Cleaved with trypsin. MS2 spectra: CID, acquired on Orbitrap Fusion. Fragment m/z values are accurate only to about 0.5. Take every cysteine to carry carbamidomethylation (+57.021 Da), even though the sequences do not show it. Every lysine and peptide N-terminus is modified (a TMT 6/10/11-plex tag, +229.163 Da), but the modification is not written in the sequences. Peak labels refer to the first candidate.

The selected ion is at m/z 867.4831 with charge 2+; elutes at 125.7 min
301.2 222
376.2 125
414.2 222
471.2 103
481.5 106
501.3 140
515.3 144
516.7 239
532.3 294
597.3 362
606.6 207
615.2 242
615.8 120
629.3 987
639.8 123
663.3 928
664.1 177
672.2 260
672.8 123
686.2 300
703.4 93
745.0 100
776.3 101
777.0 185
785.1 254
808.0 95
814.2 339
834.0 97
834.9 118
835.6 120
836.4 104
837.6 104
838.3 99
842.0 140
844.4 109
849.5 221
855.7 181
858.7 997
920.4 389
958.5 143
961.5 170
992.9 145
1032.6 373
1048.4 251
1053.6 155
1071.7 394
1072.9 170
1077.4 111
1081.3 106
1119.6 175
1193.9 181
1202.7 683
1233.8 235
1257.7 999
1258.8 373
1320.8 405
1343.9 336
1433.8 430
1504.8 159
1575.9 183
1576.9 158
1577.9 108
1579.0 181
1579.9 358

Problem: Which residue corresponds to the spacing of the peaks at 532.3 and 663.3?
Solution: The peaks are 131.0 apart, matching methionine (M) with residue mass 131.0.

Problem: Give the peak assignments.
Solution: 532.3 (y(4)), 663.3 (y(5) +M), 776.3 (y(6) +L), 920.4 (y(8) +GS), 1048.4 (y(9) +Q), 1119.6 (y(10) +A), 1233.8 (y(11) +N), 1320.8 (y(12) +S), 1433.8 (y(13) +L), 301.2 (b(1) +A), 414.2 (b(2) +L), 501.3 (b(3) +S), 615.2 (b(4) +N), 686.2 (b(5) +A), 814.2 (b(6) +Q), 958.5 (b(8) +GS), 1071.7 (b(9) +L), 1202.7 (b(10) +M), 515.3 (y(4)-17), 597.3 (b(4)-18), 1053.6 (b(9)-18), 858.7 (precursor-18^2+), 1072.9 (b(9) 13C)

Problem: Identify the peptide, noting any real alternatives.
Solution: {"ALSNAQGSLMPFLR": 0.99}

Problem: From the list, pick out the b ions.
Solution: b1, b2, b3, b4, b5, b6, b8, b9 and b10.

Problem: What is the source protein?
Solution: tRNA-splicing endonuclease positive effector (PAPYR_10549, A0ABQ8U5S2), residues 2952 to 2965.

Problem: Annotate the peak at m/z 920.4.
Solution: The ion y(8) accounts for m/z 920.4: the last 8 residues (GSLMPFLR), charge 1+.